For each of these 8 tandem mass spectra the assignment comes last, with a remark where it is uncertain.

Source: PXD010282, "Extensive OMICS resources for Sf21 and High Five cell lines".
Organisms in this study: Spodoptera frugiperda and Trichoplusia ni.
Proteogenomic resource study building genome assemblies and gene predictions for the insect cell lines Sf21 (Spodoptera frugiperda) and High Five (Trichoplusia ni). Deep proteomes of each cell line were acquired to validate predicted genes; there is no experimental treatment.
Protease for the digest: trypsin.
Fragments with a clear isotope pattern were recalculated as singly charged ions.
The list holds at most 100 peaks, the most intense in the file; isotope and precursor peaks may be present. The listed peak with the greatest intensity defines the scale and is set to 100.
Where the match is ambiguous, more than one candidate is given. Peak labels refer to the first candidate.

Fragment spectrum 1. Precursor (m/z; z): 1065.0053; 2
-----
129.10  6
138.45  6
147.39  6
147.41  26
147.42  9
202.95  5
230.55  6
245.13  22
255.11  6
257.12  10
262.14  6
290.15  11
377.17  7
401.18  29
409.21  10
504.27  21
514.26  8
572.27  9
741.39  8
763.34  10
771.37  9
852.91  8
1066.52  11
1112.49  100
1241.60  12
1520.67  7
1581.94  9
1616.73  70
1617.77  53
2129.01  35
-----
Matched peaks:
262.14 y2+
409.21 y3+
572.27 y4+
771.37 y6+
1112.49 y9+
401.18 b4+
514.26 b5+
129.10 y1-H2O+
255.11 b3-H2O+
245.13 a3+
2129.01 prec+
Peptide matches:
  GSQQLPFMKPEDAQYFDK: fairly confident

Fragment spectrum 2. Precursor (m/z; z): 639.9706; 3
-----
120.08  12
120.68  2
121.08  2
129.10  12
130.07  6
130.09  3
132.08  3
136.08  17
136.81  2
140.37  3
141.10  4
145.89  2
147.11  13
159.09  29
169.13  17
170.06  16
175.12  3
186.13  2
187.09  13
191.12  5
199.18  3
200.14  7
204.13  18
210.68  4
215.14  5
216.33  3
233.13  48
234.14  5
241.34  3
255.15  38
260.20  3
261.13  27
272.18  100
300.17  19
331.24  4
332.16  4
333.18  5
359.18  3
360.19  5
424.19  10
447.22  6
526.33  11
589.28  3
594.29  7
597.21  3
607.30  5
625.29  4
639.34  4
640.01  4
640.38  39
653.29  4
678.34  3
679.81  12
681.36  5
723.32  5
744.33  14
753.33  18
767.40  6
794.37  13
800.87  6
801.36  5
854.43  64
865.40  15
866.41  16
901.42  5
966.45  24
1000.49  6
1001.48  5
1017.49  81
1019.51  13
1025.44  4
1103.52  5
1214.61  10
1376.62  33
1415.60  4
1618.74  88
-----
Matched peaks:
147.11 y1+
204.13 y2+
333.18 y3+
447.22 y4+
594.29 y5+
723.32 y6+
794.37 y7+
865.40 y8+
966.45 y9+
1103.52 y10+
1376.62 y13+
753.33 y14++
1618.74 y15+
866.41 y16++
300.17 b2+
129.10 y1-H2O+
130.09 y1-NH3+
186.13 y2-H2O+
679.81 y13-H2O++
744.33 y14-H2O++
800.87 y15-H2O++
589.28 b11-H2O++
272.18 a2+
120.08 Imm-F
159.09 Imm-W
121.08 Imm-F M+1
801.36 y15-H2O++ M+1
Peptide matches:
  WILEGTDHTAAEFNEGK: confident

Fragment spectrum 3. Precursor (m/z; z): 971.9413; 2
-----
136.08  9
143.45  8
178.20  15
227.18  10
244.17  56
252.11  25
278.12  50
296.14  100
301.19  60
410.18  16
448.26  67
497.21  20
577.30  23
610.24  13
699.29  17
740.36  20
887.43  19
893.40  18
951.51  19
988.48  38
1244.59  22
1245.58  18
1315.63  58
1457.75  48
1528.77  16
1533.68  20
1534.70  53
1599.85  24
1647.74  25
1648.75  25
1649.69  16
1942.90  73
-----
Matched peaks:
244.17 y2+
301.19 y3+
448.26 y4+
577.30 y5+
740.36 y6+
887.43 y7+
988.48 y8+
1244.59 y10+
1315.63 y11+
1647.74 y14+
296.14 b3+
410.18 b4+
497.21 b5+
699.29 b7+
278.12 b3-H2O+
610.24 b6-H2O+
252.11 int. HN
136.08 Imm-Y
1648.75 y14+ M+1
Peptide matches:
  SAHNSMAQQTFYEFGPK: confident

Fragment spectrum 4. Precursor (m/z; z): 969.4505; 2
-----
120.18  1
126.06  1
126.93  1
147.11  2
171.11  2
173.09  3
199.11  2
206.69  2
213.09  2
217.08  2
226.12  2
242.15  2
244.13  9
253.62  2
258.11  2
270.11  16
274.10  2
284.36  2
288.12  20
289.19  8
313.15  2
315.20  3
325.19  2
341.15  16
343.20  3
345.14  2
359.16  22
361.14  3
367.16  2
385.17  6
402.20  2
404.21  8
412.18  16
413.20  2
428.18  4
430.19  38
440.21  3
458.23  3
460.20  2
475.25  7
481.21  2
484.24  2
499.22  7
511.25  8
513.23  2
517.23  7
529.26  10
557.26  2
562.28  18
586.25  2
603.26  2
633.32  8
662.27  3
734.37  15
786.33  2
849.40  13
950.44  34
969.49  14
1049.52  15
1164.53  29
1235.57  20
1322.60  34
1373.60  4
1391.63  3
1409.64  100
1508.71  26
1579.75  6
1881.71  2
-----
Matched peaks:
147.11 y1+
289.19 y3+
404.21 y4+
475.25 y5+
562.28 y6+
633.32 y7+
734.37 y8+
849.40 y9+
950.44 y10+
1049.52 y11+
1164.53 y12+
1235.57 y13+
1322.60 y14+
1409.64 y15+
1508.71 y16+
1579.75 y17+
288.12 b3+
359.16 b4+
430.19 b5+
529.26 b6+
458.23 y5-NH3+
1391.63 y15-H2O+
270.11 b3-H2O+
341.15 b4-H2O+
412.18 b5-H2O+
511.25 b6-H2O+
171.11 int. AV
173.09 int. TA
217.08 int. DT
226.12 int. TAA-H2O
242.15 int. AAV
244.13 int. TAA
258.11 int. ADA
274.10 int. SAD
343.20 int. TAAV
345.14 int. ASAD
361.14 int. SSAD
Peptide matches:
  ADTAAVSSADVTDTASADAAK: confident

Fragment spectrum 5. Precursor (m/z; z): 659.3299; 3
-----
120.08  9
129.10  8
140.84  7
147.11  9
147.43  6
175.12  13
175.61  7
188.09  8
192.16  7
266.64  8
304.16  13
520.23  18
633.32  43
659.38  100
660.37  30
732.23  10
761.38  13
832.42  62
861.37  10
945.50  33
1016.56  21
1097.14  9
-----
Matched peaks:
175.12 y1+
304.16 y2+
520.23 y4+
633.32 y5+
761.38 y6+
832.42 y7+
945.50 y8+
861.37 b8+
Peptide matches:
  ETC[Carbamidomethyl]AQTLGVALAQLSEER: fairly confident

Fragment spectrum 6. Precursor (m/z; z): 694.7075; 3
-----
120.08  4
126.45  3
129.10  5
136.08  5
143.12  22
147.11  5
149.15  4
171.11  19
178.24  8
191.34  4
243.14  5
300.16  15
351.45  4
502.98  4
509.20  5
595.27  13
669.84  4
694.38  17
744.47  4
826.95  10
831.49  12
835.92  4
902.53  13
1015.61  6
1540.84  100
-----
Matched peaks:
147.11 y1+
744.47 y7+
831.49 y8+
902.53 y9+
1015.61 y10+
1540.84 y15+
171.11 b2+
300.16 b3+
129.10 y1-H2O+
143.12 a2+
243.14 int. LE
Peptide matches:
  GLELEPGNEQLASGLAEVKK: fairly confident

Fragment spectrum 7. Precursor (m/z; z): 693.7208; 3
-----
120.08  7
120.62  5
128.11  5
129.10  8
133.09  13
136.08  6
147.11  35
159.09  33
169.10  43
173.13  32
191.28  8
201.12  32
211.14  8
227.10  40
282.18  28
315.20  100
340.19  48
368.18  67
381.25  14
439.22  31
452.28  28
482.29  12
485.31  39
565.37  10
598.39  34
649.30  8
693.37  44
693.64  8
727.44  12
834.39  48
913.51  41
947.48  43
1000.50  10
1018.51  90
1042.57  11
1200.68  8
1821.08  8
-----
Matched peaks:
147.11 y1+
315.20 y3+
485.31 y5+
598.39 y6+
727.44 y7+
913.51 y8+
1042.57 y9+
201.12 b2+
482.29 b5+
129.10 y1-H2O+
173.13 a2+
282.18 int. PAI
381.25 int. PAIV
452.28 int. PAIVA
565.37 int. PAIVAL
159.09 Imm-W
Peptide matches:
  VTPAIVALNGTEWEIGLPAK: fairly confident

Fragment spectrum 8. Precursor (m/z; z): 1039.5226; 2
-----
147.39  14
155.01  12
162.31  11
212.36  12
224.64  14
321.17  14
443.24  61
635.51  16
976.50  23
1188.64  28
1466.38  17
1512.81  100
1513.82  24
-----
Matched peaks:
443.24 y4+
976.50 y8+
1188.64 y10+
1512.81 y13+
1513.82 y13+ M+1
Peptide matches:
  FSEMAPQVLVYQIEPGNR: tentative